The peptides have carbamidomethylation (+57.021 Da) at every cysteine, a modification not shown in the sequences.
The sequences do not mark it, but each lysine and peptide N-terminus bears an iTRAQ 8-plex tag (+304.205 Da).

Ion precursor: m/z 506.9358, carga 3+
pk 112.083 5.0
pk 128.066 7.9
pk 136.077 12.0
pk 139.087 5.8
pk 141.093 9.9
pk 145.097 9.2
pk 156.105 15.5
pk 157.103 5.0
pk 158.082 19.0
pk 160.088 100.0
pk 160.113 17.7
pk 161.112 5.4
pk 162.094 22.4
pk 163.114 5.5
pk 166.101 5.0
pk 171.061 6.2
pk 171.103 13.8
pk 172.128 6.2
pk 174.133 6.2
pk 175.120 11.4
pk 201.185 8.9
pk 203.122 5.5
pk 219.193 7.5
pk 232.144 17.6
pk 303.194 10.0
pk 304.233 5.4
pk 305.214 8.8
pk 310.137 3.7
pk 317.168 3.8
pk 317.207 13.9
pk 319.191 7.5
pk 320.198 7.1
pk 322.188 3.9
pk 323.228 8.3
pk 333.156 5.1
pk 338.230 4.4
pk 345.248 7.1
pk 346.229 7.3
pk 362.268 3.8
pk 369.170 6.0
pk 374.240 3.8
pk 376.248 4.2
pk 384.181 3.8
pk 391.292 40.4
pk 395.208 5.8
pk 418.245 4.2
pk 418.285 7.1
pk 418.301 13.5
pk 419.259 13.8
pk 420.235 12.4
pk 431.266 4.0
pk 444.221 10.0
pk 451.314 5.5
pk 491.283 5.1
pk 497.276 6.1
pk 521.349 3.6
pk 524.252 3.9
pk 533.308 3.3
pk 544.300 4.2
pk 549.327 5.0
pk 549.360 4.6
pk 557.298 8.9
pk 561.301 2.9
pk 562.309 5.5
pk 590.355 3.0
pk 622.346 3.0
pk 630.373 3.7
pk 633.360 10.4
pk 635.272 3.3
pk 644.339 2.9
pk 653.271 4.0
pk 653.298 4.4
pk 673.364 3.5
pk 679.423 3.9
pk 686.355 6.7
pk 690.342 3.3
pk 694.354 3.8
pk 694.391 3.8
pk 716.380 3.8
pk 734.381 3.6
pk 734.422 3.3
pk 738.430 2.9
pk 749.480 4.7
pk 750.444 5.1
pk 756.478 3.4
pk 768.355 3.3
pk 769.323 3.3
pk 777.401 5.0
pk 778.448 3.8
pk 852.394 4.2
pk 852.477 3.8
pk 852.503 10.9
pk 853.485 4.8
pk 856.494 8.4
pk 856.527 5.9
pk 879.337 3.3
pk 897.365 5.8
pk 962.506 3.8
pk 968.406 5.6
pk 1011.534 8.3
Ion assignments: 175.120 (y1) | 232.144 (y2) | 305.214 (tag ion) | 419.259 (b1) | 444.221 (y4) | 557.298 (y5) | 633.360 (b3) | 686.355 (y6) | 716.380 (b4-H2O) | 962.506 (b6)
Interpretation: NVDTVEIPDGR
Match confidence: 0.90
Modified residues: only the fixed ones
Molecular formula: C57[13C]7H107N18[15N]O23
Calculated monoisotopic mass: 1517.7992 Da
Precursor mass error: -9.0 ppm
Matched intensity: 12%
Cleavages seen: 7 of 10
From protein: Immunity-related GTPase family Q protein (Irgq, Q8VIM9)
Position in protein: 31-41
Species: Mus musculus

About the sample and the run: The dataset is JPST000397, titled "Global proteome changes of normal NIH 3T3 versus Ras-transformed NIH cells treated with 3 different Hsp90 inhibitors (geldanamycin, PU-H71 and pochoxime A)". The sample analysed here came from Mus musculus. Digestion was done with trypsin. Instrument = TripleTOF 5600.